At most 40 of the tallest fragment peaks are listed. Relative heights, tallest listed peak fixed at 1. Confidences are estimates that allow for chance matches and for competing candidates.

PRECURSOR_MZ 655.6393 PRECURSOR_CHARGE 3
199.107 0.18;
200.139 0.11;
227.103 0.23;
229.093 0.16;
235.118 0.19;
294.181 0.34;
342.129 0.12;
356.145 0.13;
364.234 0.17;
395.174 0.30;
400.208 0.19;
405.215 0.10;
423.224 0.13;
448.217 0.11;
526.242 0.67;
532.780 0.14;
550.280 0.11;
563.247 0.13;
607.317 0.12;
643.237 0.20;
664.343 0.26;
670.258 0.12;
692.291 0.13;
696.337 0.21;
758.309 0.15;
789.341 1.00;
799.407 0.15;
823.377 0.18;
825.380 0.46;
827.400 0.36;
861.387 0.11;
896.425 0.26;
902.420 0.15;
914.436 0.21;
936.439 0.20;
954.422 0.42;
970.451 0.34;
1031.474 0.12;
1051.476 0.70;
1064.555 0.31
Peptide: IIHQDGYSPEEC[+57.0215]LEFK, 99%
PTMs: carbamidomethylation on C12
Precursor error: -1.3 ppm
Intensity explained: 53%
Bonds covered: 10 of 15
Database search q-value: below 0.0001
From protein: Guanine nucleotide-binding protein G(t) subunit alpha-2 (GNAT2, P19087)
Protein's organism: Homo sapiens
Precursor neutral mass: 1963.896 Da
Order taken from the database: I1-H3, Q4-D5, C12-L13, F15-K16
Matched peaks:
199.11 → internal PE-28
227.10 → internal PE
294.18 → y2
356.15 → internal PEE
364.23 → b3
405.22 → y3-18
423.22 → y3
526.24 → y8^2
607.32 → b5
664.34 → b6
696.34 → y5
799.41 → a7
825.38 → y6
827.40 → b7
896.43 → b8-18
914.44 → b8
954.42 → y7
1051.48 → y8
Probably co-isolated: IKPHLMSQELPEDWDK, charge 3, m/z 656.00; its peaks: y3 448.22, y4 563.25, y5 692.29, y6 789.34, y7 902.42, y8 1031.47, b9 1064.56

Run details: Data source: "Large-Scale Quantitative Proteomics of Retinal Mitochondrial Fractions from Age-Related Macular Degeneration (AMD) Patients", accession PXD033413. Sample from Homo sapiens. Conditions of this sample: material: retinal pigment epithelium, organelle-enriched fraction; clinical group: early AMD (Minnesota Grading System stage 2). Enzyme used for proteolysis: trypsin. The instrument in this experiment was Orbitrap Fusion Lumos.